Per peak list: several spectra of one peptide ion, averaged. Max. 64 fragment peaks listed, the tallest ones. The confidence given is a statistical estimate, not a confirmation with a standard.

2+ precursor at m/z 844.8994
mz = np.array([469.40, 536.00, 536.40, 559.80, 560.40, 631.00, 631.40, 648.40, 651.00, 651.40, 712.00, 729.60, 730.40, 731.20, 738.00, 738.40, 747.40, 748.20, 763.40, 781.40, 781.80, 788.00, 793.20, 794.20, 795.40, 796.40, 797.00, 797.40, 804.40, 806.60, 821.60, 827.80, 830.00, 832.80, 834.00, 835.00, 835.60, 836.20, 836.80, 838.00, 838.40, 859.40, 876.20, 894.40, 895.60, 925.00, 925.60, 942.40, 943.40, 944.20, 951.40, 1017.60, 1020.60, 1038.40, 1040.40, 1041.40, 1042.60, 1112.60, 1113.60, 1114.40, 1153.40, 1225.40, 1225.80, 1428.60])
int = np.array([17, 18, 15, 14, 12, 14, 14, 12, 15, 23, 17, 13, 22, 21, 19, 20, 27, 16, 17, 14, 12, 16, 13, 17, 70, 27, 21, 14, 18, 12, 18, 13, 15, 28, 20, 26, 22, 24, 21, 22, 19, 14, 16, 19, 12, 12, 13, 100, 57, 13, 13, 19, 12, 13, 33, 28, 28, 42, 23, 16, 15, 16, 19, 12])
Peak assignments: y(4) = 536.40 | y(5) = 651.40 | y(6) = 738.40 | y(7) = 795.40 | y(8) = 942.40 | y(10) = 1112.60 | y(11) = 1225.80 | y(14)²⁺ = 763.40 | b(6) = 648.40 | b(7) = 747.40 | b(8) = 894.40 | b(9) = 951.40 | b(10) = 1038.40 | b(11) = 1153.40 | b(13) = 1428.60 | b(5)-NH3 = 560.40 | b(6)-NH3 = 631.40 | b(7)-NH3 = 730.40 | b(10)-H2O = 1020.60 | y(7) M+1 = 796.40 | b(8) M+1 = 895.60 | y(8) M+1 = 943.40 | y(10) M+1 = 1113.60
Top hit: YDGQIAVFGSDFQNK
Confidence: 99%
Alternatives: none close
Intensity explained: 45%
Bonds covered: 10 of 14

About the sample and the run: The biological material was derived from Danio rerio. The spectra were recorded with CID fragmentation. Fragments were measured at unit resolution, so match them within 0.5 m/z.